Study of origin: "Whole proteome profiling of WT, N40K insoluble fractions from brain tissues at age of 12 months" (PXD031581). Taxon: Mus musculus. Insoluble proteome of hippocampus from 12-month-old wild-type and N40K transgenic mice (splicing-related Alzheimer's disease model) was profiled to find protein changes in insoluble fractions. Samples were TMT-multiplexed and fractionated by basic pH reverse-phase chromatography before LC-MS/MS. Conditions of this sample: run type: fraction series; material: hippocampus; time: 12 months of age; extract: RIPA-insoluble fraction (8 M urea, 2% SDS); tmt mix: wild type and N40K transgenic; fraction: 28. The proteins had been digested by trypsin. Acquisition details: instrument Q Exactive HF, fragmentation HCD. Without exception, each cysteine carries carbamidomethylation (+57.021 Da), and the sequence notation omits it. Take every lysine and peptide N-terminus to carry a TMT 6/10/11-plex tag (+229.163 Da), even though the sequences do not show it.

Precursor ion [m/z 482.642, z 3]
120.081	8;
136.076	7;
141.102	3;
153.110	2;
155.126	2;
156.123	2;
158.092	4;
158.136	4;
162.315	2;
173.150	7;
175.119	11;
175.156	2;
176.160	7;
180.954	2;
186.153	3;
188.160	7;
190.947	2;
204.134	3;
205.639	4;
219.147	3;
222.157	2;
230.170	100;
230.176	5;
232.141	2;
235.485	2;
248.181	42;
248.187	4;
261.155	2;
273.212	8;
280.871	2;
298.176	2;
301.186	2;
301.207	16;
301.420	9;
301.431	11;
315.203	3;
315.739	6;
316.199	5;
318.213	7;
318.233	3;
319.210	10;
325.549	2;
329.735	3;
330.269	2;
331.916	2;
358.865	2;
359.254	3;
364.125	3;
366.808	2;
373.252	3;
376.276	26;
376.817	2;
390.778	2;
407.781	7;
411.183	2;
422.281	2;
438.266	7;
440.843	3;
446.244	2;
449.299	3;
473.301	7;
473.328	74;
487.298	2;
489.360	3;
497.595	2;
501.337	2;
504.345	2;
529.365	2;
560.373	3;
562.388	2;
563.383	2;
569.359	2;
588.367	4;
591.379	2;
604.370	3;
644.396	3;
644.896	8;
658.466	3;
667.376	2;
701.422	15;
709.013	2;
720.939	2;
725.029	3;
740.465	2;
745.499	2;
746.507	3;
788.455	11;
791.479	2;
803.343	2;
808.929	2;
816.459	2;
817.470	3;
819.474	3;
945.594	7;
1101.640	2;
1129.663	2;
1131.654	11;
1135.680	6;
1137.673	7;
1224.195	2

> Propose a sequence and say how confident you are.
AKSPMPK
Confidence: 0.99

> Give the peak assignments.
376.276 [y1] | 473.328 [y2] | 604.370 [y3] | 701.422 [y4] | 788.455 [y5] | 301.207 [b1] | 658.466 [b2] | 329.735 [b2^2] | 745.499 [b3] | 373.252 [b3^2] | 487.298 [b5^2] | 273.212 [a1] | 230.170 [cleaved tag]

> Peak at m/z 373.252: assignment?
You are looking at b3^2 at m/z 373.252, which corresponds to the first 3 residues (AKS), charge 2+.

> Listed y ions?
y1, y2, y3, y4 and y5.

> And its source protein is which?
Neurofilament medium polypeptide (Nefm, P08553), residues 603 to 609.